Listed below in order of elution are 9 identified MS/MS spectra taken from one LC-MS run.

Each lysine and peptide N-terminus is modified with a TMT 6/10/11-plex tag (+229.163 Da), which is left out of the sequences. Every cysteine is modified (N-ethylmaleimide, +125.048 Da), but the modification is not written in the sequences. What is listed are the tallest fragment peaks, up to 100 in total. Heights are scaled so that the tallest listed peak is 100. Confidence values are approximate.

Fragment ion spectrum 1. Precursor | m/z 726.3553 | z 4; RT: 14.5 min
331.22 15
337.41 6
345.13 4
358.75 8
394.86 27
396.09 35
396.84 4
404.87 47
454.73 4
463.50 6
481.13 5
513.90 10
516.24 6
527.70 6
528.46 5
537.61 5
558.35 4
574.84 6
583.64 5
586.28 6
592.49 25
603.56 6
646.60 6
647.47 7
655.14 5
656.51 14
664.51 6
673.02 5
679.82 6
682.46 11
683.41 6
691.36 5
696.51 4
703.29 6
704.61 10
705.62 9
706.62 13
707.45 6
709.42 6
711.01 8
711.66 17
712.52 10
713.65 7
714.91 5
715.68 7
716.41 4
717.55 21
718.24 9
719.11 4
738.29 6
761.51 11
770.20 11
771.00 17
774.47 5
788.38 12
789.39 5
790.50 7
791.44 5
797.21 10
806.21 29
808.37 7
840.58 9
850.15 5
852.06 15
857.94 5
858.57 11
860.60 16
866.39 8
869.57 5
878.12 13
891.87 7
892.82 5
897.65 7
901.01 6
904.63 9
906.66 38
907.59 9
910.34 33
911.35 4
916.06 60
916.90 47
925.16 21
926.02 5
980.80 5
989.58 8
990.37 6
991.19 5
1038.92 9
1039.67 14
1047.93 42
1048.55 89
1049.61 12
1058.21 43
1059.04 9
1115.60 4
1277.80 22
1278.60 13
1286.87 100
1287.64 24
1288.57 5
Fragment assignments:
m/z 808.37: y6
m/z 404.87: y6++
m/z 682.46: y13++
m/z 860.60: y16++
m/z 925.16: y17++
m/z 989.58: y18++
m/z 1058.21: y19++
m/z 1115.60: y20++
m/z 788.38: b5
m/z 394.86: b5++
m/z 592.49: b8++
m/z 806.21: b12++
m/z 878.12: b14++
m/z 906.66: b15++
m/z 1047.93: b18++
m/z 910.34: b23+++
m/z 916.06: y17-H2O++
m/z 840.58: b13-H2O++
m/z 331.22: y2 or b1
m/z 656.51: b9++ or b4-NH3
m/z 1277.80: b22-H2O++ or y23-H2O++
m/z 1286.87: y23++ or b22++
m/z 789.39: b5 isotope
Putative IDs: {"TSVRDHEEQEVASGGPADQFSDRR": "99%"}

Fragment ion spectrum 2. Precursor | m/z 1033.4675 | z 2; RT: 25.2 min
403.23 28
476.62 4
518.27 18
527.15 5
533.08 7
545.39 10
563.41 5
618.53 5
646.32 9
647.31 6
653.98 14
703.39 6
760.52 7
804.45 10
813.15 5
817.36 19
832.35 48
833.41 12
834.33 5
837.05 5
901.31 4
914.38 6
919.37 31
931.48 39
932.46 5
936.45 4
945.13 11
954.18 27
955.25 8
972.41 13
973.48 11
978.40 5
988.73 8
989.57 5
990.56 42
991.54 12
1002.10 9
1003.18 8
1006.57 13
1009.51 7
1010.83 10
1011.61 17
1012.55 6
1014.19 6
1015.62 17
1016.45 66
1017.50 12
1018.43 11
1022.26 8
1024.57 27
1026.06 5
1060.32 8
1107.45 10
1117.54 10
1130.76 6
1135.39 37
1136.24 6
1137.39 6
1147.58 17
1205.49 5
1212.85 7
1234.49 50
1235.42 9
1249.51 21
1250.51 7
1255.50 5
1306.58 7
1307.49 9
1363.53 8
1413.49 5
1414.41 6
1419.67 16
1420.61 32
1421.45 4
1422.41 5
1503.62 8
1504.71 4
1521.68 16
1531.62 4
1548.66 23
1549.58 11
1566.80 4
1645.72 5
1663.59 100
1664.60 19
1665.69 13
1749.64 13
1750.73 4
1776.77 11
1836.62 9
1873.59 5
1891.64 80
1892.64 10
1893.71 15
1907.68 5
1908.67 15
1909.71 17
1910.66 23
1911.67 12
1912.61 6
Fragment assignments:
m/z 403.23: y3
m/z 518.27: y4
m/z 647.31: y5
m/z 760.52: y6
m/z 817.36: y7
m/z 931.48: y8
m/z 1147.58: y10
m/z 1234.49: y11
m/z 1363.53: y12
m/z 1420.61: y13
m/z 1521.68: y14
m/z 1749.64: y15
m/z 545.39: b2
m/z 646.32: b3
m/z 703.39: b4
m/z 832.35: b5
m/z 919.37: b6
m/z 1006.57: b7
m/z 1135.39: b8
m/z 1249.51: b9
m/z 1306.58: b10
m/z 1419.67: b11
m/z 1548.66: b12
m/z 1663.59: b13
m/z 1776.77: b14
m/z 1891.64: b15
m/z 914.38: y8-NH3
m/z 1503.62: y14-H2O
m/z 527.15: b2-H2O
m/z 901.31: b6-H2O
m/z 1117.54: b8-H2O
m/z 1531.62: b12-NH3
m/z 1645.72: b13-H2O
m/z 804.45: a5
m/z 978.40: a7
m/z 1107.45: a8
m/z 1024.57: parent-H2O++
m/z 833.41: b5 isotope
m/z 932.46: y8 isotope
m/z 1136.24: b8 isotope
m/z 1235.42: y11 isotope
m/z 1250.51: b9 isotope
m/z 1421.45: y13 isotope
m/z 1549.58: b12 isotope
m/z 1664.60: b13 isotope
m/z 1750.73: y15 isotope
m/z 1892.64: b15 isotope
Putative IDs: {"SCTGESSENGLEDIDR": "99%"}

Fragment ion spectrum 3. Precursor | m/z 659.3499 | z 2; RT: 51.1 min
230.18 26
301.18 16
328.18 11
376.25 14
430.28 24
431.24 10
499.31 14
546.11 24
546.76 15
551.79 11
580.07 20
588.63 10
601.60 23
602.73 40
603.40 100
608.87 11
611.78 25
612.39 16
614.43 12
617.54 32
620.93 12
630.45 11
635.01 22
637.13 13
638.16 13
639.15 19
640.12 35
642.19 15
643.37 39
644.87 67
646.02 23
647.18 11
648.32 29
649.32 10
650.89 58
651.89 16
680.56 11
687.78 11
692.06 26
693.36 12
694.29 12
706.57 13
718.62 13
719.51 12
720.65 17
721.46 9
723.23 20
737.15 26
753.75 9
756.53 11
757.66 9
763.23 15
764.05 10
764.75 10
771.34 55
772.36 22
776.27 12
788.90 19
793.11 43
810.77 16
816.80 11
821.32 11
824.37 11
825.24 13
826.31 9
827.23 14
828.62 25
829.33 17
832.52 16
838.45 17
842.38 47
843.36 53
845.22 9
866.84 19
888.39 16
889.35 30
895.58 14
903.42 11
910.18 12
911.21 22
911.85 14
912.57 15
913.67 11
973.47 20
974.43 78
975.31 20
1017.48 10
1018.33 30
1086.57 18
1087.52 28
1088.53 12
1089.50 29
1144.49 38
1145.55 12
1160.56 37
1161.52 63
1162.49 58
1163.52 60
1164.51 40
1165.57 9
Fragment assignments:
m/z 888.39: y7
m/z 1017.48: y8
m/z 301.18: b1
m/z 430.28: b2
m/z 771.34: b4
m/z 842.38: b5
m/z 973.47: b6
m/z 1086.57: b7
m/z 824.37: b5-H2O
m/z 630.45: a3
m/z 431.24: b2 isotope
m/z 772.36: b4 isotope
Putative IDs: {"AECLAMLGR": "90%"}

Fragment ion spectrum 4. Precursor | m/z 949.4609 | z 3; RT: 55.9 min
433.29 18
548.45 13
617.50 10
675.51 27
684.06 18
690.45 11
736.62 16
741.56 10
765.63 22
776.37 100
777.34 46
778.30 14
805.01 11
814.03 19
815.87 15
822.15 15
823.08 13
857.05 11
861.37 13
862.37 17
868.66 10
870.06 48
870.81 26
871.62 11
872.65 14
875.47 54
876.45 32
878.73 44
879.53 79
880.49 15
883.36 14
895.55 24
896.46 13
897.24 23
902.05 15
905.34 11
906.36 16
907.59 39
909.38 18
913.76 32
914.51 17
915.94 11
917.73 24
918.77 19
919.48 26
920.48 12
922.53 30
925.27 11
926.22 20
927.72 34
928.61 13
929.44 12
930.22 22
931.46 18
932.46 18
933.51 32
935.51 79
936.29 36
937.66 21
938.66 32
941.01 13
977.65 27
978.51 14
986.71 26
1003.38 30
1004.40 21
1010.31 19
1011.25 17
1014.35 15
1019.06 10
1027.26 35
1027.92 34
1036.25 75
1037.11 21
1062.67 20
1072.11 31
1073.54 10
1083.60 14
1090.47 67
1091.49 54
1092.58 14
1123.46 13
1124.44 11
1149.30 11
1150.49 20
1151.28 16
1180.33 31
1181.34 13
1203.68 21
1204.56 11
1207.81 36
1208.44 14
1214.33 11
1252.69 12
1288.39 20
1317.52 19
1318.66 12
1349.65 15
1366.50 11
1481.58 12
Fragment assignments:
m/z 433.29: y2
m/z 548.45: y3
m/z 776.37: y4
m/z 875.47: y5
m/z 1003.38: y6
m/z 1090.47: y7
m/z 1203.68: y8
m/z 1317.52: y9
m/z 862.37: y13++
m/z 895.55: b7
m/z 1010.31: b8
m/z 1123.46: b9
m/z 1180.33: b10
m/z 1366.50: b12
m/z 684.06: b12++
m/z 765.63: b13++
m/z 878.73: b15++
m/z 922.53: b16++
m/z 986.71: b17++
m/z 1036.25: b18++
m/z 1207.81: b20++
m/z 870.06: b15-H2O++
m/z 777.34: y4 isotope
m/z 876.45: y5 isotope
m/z 896.46: b7 isotope
m/z 1004.40: y6 isotope
m/z 1091.49: y7 isotope
m/z 1124.44: b9 isotope
m/z 1181.34: b10 isotope
m/z 1204.56: y8 isotope
m/z 1318.66: y9 isotope
Putative IDs: {"TGGTYGEDLGADYNLSQVCDGK": "99%"}

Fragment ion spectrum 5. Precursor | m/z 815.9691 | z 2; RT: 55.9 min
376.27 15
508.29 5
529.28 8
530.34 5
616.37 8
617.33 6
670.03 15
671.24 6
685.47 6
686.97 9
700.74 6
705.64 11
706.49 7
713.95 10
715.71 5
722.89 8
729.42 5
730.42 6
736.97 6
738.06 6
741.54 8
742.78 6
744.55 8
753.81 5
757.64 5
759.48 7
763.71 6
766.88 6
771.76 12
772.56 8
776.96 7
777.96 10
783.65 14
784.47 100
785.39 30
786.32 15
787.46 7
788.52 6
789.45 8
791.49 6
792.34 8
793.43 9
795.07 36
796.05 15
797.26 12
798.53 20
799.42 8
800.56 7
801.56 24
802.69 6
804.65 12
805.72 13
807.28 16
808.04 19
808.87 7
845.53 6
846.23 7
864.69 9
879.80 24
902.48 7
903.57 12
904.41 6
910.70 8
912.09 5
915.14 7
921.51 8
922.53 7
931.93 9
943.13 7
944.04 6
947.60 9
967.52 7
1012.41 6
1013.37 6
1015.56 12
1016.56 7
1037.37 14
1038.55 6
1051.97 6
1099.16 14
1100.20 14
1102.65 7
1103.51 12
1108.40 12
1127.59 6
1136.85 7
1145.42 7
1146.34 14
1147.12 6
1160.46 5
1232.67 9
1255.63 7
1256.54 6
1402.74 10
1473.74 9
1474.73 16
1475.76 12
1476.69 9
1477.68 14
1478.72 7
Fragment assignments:
m/z 376.27: y1
m/z 845.53: y4
m/z 902.48: y5
m/z 1015.56: y6
m/z 1102.65: y7
m/z 529.28: b3
m/z 616.37: b4
m/z 729.42: b5
m/z 1127.59: b8
m/z 1255.63: b9
m/z 807.28: parent-H2O++
m/z 1016.56: y6 isotope
m/z 1256.54: b9 isotope
Putative IDs: {"GLESLGCIQK": "90%"}

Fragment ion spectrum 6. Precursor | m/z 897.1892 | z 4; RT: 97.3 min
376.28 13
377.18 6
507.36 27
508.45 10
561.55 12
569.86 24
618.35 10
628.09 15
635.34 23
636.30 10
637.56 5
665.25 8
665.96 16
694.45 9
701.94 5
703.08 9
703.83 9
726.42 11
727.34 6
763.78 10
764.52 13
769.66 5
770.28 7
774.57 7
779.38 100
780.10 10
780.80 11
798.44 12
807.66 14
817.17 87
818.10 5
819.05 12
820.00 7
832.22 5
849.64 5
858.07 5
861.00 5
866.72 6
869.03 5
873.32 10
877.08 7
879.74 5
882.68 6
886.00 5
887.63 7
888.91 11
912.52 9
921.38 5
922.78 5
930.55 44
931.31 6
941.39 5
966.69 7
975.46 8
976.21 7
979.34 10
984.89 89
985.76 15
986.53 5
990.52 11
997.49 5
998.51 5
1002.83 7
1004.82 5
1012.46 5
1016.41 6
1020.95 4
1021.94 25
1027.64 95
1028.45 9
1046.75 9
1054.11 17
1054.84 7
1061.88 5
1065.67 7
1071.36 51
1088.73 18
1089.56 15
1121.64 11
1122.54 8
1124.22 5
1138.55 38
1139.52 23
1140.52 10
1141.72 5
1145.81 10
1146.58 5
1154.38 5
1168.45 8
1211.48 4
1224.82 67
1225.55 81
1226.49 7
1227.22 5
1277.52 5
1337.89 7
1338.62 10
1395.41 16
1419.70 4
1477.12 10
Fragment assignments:
m/z 376.28: y1
m/z 507.36: y2
m/z 635.34: y3
m/z 798.44: y4
m/z 912.52: y5
m/z 1138.55: y7
m/z 569.86: y7++
m/z 997.49: b14++
m/z 1054.11: b15++
m/z 1168.45: b16++
m/z 779.38: b16+++
m/z 1224.82: b17++
m/z 817.17: b17+++
m/z 1337.89: b19++
m/z 930.55: b20+++
m/z 984.89: b21+++
m/z 1027.64: b22+++
m/z 618.35: y3-NH3
m/z 1121.64: y7-NH3
m/z 508.45: y2 isotope
m/z 636.30: y3 isotope
m/z 1122.54: y7-NH3 isotope
m/z 1139.52: y7 isotope
Putative IDs: {"ARPDDLMNMQHCNLLCLPENYQMK": "99%"}

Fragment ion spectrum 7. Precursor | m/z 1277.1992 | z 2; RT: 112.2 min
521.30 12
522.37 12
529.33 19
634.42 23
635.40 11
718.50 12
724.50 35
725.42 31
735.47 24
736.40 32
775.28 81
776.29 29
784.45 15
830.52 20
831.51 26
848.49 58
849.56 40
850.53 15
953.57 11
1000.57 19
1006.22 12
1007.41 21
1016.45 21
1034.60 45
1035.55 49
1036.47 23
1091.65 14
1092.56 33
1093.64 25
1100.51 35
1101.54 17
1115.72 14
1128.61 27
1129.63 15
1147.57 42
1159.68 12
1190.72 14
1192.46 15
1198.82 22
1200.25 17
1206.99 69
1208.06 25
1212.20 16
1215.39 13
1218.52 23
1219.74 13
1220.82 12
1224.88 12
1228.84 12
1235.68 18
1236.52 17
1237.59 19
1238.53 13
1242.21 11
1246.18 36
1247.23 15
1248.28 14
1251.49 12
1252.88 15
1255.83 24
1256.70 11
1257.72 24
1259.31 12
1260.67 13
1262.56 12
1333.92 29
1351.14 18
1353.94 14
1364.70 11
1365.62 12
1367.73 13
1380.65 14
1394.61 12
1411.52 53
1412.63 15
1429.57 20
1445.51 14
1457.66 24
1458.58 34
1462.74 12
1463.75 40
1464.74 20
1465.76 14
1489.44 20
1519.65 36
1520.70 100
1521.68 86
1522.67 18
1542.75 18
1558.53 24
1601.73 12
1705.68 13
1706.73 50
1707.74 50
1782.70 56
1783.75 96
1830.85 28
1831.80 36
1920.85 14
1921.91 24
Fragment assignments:
m/z 724.50: y4
m/z 1365.62: y10
m/z 1462.74: y11
m/z 1519.65: y12
m/z 1705.68: y13
m/z 521.30: b2
m/z 634.42: b3
m/z 735.47: b4
m/z 848.49: b5
m/z 1034.60: b6
m/z 1091.65: b7
m/z 1601.73: b12
m/z 718.50: b4-NH3
m/z 830.52: b5-H2O
m/z 831.51: b5-NH3
m/z 1016.45: b6-H2O
m/z 635.40: b3 isotope
m/z 849.56: b5 isotope
Putative IDs: {"YQITLWGPEGNILDYANK": "90%"}

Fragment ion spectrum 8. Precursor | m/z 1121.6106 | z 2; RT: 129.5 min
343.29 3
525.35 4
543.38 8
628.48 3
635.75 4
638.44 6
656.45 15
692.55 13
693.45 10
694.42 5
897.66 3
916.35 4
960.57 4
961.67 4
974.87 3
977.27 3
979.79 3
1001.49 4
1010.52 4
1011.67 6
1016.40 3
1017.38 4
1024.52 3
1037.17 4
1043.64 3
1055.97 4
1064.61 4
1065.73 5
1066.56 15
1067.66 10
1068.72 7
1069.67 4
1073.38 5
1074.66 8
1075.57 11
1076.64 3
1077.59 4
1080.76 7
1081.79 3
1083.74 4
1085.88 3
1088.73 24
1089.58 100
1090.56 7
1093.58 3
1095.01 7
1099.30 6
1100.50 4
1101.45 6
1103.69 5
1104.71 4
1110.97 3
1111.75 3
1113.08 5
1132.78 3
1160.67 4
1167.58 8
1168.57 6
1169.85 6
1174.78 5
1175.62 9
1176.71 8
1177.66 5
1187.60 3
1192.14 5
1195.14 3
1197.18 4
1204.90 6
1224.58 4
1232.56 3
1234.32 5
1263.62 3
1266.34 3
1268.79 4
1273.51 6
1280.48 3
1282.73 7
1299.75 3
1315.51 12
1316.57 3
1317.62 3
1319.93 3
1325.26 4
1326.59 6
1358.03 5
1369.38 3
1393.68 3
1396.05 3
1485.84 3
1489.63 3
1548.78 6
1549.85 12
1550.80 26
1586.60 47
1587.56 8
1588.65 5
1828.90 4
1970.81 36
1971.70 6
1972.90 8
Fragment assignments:
m/z 916.35: y8
m/z 1263.62: y11
m/z 1489.63: y13
m/z 1586.60: y14
m/z 343.29: b1
m/z 543.38: b3
m/z 656.45: b4
m/z 1326.59: b10
m/z 1970.81: b16
m/z 1175.62: y10-NH3
m/z 525.35: b3-H2O
m/z 638.44: b4-H2O
m/z 961.67: b7-H2O
m/z 628.48: a4
m/z 1176.71: y10-NH3 isotope
m/z 1587.56: y14 isotope
m/z 1971.70: b16 isotope
Putative IDs: {"LLSLPPEAFEMPLTSDPR": "90%"}

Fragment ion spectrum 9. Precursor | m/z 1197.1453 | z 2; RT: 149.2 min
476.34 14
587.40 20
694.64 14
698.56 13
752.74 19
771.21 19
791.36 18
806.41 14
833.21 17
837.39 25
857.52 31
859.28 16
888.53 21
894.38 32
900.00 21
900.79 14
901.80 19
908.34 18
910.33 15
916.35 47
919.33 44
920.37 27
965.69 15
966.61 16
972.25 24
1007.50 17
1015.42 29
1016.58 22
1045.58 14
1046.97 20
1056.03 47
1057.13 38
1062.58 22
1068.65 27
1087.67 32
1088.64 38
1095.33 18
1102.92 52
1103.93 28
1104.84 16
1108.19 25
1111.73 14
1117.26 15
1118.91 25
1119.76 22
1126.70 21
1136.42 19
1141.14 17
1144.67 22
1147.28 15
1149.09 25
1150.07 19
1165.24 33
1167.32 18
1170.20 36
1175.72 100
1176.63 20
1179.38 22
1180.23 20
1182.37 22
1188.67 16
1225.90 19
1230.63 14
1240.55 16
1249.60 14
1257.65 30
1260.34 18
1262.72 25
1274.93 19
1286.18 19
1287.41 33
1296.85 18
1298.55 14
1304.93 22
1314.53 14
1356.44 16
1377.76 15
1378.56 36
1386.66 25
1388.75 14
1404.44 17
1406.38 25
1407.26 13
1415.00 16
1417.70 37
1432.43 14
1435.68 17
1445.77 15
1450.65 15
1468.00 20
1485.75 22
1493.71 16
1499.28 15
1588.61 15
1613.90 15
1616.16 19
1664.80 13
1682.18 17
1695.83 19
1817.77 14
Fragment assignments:
m/z 837.39: y7
m/z 908.34: y8
m/z 1007.50: y9
m/z 1136.42: y10
m/z 1249.60: y11
m/z 1378.56: y12
m/z 1493.71: y13
m/z 1695.83: y15
m/z 698.56: b4
m/z 1015.42: b7
m/z 1144.67: b8
m/z 1257.65: b9
m/z 1386.66: b10
m/z 1485.75: b11
m/z 1817.77: b14
m/z 1016.58: b7 isotope
Putative IDs: {"LLLEAMDELEVAFNNTSVR": "90%"}

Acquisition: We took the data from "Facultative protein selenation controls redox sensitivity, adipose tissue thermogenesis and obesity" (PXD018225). In terms of species, the sample is from Mus musculus. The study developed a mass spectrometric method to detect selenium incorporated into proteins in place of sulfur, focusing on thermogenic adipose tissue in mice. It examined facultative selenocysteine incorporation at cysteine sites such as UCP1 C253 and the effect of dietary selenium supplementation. Peptides were generated by digestion with trypsin. The instrument was LTQ Orbitrap Velos, and the fragmentation method was CID. Expect fragment mass errors of up to 0.5 m/z.